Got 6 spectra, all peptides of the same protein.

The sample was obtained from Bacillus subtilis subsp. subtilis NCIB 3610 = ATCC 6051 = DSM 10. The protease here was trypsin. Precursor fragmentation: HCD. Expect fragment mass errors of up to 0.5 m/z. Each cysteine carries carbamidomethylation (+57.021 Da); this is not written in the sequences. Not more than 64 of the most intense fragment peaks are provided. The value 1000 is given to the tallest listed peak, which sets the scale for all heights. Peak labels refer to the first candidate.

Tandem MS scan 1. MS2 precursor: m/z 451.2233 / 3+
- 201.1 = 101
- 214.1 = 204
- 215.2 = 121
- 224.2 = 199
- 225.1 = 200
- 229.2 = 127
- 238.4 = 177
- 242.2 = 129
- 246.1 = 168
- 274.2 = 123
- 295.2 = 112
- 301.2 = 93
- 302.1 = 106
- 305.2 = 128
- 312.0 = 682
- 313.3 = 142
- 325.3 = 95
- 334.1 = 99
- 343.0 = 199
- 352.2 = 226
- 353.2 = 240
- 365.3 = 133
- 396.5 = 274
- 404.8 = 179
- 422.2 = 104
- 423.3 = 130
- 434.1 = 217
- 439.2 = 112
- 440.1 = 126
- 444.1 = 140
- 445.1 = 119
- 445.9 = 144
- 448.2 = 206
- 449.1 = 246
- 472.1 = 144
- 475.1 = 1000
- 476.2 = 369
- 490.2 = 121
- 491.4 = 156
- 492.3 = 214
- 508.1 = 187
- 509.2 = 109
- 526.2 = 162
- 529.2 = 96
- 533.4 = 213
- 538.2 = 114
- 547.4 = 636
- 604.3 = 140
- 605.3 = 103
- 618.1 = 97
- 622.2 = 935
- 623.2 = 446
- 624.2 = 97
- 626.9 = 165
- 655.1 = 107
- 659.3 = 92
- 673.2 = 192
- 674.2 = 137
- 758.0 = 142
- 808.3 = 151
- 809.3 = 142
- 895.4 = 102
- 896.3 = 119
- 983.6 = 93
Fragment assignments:
- y2 +HR, 312.0
- y3 +Y, 475.1
- y4 +F, 622.2
- y5 +W, 808.3
- y5++, 404.8
- y6 +S, 895.4
- y6++, 448.2
- b2 +QL, 242.2
- b3-H2O, 352.2
- a2, 214.1
- y3 13C, 476.2
- y4 13C, 623.2
Hits:
1. QLQSSWFYHR	almost certain

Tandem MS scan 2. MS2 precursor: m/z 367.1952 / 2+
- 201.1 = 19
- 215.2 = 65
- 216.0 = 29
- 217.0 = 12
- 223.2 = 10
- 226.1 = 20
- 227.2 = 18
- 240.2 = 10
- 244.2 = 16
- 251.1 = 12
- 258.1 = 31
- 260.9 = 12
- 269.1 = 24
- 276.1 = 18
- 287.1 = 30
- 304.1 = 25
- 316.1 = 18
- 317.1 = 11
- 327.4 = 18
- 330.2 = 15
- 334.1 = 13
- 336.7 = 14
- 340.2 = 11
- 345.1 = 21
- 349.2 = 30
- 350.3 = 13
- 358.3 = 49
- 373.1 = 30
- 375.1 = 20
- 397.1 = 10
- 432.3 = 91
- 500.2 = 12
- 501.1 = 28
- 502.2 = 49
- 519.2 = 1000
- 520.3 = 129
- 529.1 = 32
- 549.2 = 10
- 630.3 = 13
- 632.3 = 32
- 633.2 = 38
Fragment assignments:
- y2 +ER, 304.1
- y3 +A, 375.1
- y4 +G, 432.3
- y5 +S, 519.2
- y6 +I, 632.3
- b2 +TI, 215.2
- y2-NH3, 287.1
- y5-H2O, 501.1
- y5-NH3, 502.2
- y5 13C, 520.3
Hits:
1. TISGAER	almost certain

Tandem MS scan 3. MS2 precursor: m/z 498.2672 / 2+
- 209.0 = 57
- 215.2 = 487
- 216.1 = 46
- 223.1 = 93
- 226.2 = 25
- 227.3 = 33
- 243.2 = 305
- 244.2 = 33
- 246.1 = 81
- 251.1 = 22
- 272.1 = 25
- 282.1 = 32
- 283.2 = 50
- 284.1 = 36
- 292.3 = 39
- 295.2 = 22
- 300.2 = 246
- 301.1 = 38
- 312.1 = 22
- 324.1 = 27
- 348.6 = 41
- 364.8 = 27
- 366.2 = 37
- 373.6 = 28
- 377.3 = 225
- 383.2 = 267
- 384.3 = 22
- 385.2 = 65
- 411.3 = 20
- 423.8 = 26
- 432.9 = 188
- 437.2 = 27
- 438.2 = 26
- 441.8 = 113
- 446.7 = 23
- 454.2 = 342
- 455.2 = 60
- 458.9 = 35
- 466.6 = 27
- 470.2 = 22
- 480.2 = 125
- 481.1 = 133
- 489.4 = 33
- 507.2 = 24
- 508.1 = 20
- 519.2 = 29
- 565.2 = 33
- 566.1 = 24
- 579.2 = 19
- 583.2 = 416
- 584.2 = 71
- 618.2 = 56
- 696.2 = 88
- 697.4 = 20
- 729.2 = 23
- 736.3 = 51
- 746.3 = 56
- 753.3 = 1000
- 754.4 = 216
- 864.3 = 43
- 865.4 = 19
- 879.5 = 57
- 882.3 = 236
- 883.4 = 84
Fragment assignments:
- y2 +AR, 246.1
- y3 +H, 383.2
- y4 +A, 454.2
- y5 +E, 583.2
- y6 +L, 696.2
- y7 +G, 753.3
- y7++, 377.3
- y8 +E, 882.3
- y8++, 441.8
- b2 +LE, 243.2
- b3 +G, 300.2
- y3-NH3, 366.2
- y4-NH3, 437.2
- y5-H2O, 565.2
- y7-NH3, 736.3
- y8-H2O, 864.3
- y8-H2O++, 432.9
- b3-H2O, 282.1
- a2, 215.2
- a3, 272.1
- y3 13C, 384.3
- y4 13C, 455.2
- y5 13C, 584.2
- y6 13C, 697.4
- y7 13C, 754.4
- y8 13C, 883.4
Hits:
1. LEGLEAHAR	almost certain

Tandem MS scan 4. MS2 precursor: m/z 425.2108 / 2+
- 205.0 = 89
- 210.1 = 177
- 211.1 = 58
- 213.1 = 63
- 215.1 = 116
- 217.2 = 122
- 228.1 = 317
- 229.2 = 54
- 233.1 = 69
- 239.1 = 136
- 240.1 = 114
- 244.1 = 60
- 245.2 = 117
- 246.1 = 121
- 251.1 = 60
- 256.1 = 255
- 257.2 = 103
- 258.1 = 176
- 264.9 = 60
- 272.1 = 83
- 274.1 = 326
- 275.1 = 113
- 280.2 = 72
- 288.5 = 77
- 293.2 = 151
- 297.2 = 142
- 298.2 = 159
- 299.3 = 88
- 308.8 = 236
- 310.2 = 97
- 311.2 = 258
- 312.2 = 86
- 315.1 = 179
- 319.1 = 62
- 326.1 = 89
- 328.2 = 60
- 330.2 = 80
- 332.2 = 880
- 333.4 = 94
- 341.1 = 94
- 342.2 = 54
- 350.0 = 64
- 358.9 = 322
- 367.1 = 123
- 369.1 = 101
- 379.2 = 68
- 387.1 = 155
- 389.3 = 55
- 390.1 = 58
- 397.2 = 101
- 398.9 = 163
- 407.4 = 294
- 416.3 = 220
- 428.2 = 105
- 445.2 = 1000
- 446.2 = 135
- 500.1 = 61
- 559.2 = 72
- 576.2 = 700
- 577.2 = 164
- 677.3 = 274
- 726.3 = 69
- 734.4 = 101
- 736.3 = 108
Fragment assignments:
- y3 +GQK, 332.2
- y4 +L, 445.2
- y5 +M, 576.2
- y6 +T, 677.3
- y7 +G, 734.4
- b3 +DGT, 274.1
- y4-NH3, 428.2
- y5-NH3, 559.2
- b3-H2O, 256.1
- b4-H2O, 387.1
- b5-H2O, 500.1
- a3, 246.1
- p-H2O++, 416.3
- y4 13C, 446.2
- y5 13C, 577.2
Hits:
1. DGTMLGQK	almost certain

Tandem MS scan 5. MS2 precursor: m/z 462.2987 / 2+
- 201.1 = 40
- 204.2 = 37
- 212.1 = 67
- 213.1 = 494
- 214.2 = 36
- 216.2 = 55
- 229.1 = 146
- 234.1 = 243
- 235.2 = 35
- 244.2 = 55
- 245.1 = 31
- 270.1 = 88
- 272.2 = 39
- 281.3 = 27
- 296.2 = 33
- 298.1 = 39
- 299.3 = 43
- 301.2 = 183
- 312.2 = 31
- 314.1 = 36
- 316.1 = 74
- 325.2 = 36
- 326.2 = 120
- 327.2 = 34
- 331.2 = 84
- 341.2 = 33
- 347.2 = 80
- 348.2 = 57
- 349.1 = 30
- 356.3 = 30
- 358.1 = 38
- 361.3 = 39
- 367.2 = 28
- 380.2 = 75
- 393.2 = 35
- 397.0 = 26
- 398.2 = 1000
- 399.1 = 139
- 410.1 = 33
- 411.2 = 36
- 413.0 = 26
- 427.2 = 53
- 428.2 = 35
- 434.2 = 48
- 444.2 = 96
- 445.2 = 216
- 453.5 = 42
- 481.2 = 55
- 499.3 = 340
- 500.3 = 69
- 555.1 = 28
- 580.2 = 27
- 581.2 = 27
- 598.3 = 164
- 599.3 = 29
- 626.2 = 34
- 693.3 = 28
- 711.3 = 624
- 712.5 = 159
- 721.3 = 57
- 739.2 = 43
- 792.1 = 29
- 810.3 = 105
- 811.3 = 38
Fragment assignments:
- y2 +GK, 204.2
- y3 +P, 301.2
- y4 +P, 398.2
- y5 +T, 499.3
- y6 +V, 598.3
- y7 +L, 711.3
- y8 +V, 810.3
- b2 +IV, 213.1
- b3 +L, 326.2
- y5-H2O, 481.2
- y7-H2O, 693.3
- a3, 298.1
- y4 13C, 399.1
- y5 13C, 500.3
- y6 13C, 599.3
- y7 13C, 712.5
- y8 13C, 811.3
Hits:
1. IVLVTPPGK	almost certain

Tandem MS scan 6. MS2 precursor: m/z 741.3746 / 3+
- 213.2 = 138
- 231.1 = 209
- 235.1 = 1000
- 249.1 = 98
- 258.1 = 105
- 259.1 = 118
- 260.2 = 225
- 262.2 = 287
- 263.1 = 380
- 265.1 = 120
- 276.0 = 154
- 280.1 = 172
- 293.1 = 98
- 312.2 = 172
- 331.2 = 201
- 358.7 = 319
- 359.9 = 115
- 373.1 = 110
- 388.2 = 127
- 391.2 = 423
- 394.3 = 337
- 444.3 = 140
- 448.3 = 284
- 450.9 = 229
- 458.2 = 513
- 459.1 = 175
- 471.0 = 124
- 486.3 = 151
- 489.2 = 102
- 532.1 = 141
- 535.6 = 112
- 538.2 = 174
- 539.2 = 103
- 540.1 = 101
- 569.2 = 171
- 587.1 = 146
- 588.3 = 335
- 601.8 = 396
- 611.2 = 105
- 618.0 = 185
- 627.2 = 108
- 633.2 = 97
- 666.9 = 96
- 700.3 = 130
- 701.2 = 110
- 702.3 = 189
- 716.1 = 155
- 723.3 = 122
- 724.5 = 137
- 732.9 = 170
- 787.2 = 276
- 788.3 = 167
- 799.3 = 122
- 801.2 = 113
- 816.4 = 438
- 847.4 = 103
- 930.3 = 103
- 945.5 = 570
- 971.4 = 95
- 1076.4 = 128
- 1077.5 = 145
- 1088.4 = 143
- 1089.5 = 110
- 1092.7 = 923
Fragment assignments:
- y4, 458.2
- y6 +IE, 700.3
- y7 +T, 801.2
- y8 +E, 930.3
- y10 +GT, 1088.4
- y18++, 945.5
- b6, 532.1
- b8++ +IA, 358.7
- b9 +A, 787.2
- b9++, 394.3
- b11 +LA, 971.4
- b11++, 486.3
- y2 or b3, 262.2
- y4 13C, 459.1
- b9 13C, 788.3
- y10 13C, 1089.5
Hits:
1. M[+15.9949]GGAQAIAALAYGTETIEPVDK	almost certain

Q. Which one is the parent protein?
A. Histidinol dehydrogenase (hisD, O34651).

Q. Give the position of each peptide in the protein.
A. TISGAER (5-11), QLQSSWFYHR (95-104), DGTMLGQK (106-113), IVLVTPPGK (150-158), MGGAQAIAALAYGTETIEPVDK (181-202), LEGLEAHAR (408-416).

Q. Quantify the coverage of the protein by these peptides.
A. The sequence coverage is 65 of 427 residues, equal to 15%.